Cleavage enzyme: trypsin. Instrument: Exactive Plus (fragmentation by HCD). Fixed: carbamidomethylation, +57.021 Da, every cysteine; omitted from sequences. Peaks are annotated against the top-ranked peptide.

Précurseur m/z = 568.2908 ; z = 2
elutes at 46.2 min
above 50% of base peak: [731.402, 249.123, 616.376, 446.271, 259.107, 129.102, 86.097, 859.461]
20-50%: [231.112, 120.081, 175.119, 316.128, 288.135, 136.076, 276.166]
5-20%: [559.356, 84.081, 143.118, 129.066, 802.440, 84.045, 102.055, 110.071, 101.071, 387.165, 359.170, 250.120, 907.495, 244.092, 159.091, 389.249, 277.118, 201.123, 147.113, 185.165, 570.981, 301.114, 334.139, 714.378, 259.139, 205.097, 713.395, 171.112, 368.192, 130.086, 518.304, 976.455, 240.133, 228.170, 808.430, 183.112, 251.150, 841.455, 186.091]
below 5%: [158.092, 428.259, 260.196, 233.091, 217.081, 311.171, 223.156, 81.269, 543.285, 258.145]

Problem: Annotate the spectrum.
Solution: 175.119 y1 +R, 276.166 y2 +T, 389.249 y3 +L, 446.271 y4 +G, 559.356 y5 +I, 616.376 y6 +G, 731.402 y7 +D, 802.440 y8 +A, 859.461 y9 +G, 277.118 b2 +EF, 334.139 b3 +G, 158.092 y1-NH3, 259.139 y2-NH3, 428.259 y4-H2O, 713.395 y7-H2O, 714.378 y7-NH3, 841.455 y9-H2O, 259.107 b2-H2O, 316.128 b3-H2O, 387.165 b4-H2O, 102.055 a1, 249.123 a2, 101.071 GA-CO internal, 129.066 GA internal, 143.118 GI-CO internal, 171.112 GI internal, 205.097 FG internal, 244.092 GAD internal, 301.114 GADG internal, 84.045 imm. E-H2O, 86.097 imm. L/I, 120.081 imm. F

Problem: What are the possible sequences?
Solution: EFGADGIGLTR (0.99)

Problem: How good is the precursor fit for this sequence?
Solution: Calculated m/z 568.2907 implies an error of +0.1 ppm.

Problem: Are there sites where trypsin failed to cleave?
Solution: Zero.